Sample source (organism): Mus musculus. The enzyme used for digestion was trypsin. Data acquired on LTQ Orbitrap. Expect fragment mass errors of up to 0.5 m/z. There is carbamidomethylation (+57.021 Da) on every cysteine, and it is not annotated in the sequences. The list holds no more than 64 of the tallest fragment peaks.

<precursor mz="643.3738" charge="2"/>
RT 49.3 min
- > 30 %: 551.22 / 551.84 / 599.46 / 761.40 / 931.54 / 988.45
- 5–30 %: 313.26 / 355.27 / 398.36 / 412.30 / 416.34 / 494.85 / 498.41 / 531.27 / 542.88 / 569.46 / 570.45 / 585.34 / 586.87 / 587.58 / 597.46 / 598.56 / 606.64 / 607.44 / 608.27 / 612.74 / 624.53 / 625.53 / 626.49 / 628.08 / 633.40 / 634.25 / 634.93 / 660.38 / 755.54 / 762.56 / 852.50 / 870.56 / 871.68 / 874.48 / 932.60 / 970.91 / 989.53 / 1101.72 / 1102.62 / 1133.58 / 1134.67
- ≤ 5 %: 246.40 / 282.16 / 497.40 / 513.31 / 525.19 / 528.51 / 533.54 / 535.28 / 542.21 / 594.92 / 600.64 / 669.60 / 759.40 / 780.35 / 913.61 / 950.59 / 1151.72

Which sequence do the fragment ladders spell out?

The precursor is at m/z 643.3738, its charge is 2+, and its neutral mass is 1284.733 Da.

y ions: C-terminus first, starting mass water plus a proton (19.018):
y? 282.16: +263.14 = a gap (residues unknown)
y? 416.34: +134.18 = a gap (residues unknown)
y? 531.27: +114.93 = D
y? 660.38: +129.11 = E
y? 761.40: +101.02 = T
y? 874.48: +113.08 = L/I
y? 931.54: +57.06 = G
y? 988.45: +56.91 = G
y? 1101.72: +113.27 = L/I
Subtracting the last y ion from MH+: 184.02 = a gap consistent with A + L/I, or P + S

From the N-terminus, the b series, with one proton (1.007) as its origin:
b? 355.27: +354.26 = a gap (residues unknown)
b? 412.30: +57.03 = G
b? 755.54: +343.24 = a gap (residues unknown)
b? 870.56: +115.02 = D
b? 1133.58: +263.02 = a gap (residues unknown)
(MH+ - H2O) less the final b ion: 134.15 = a gap (residues unknown)

Joining the ladders at b 1133.58 and y 282.16: 128.99 = E

That gives [184.02]LGGLTED[134.18]E[134.15]; these steps do not settle the rest. L is written for L/I.

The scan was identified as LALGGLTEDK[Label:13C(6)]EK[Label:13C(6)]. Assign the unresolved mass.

184.02 = LA (calculated 184.121)
134.18 = K[Label:13C(6)] (calculated 134.115)
134.15 = K[Label:13C(6)] (calculated 134.115)
The whole peptide comes to 1284.733 Da, against 1284.733 measured.

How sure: 99%
Peak assignments:
ion	m/z
y2	282.16
b4	355.27
y3-H2O	398.36
b5	412.30
y3	416.34
y9++	494.85
a6	497.40
y4-H2O	513.31
y4	531.27
y10++	551.22
y11++	586.87
prec-H2O++	634.25
y5	660.38
b8	755.54
y6	761.40
y6 isotope	762.56
b9-H2O	852.50
b9	870.56
y7	874.48
y8	931.54
y8 isotope	932.60
y9	988.45
y9 isotope	989.53
y10	1101.72
b11	1133.58
b11 isotope	1134.67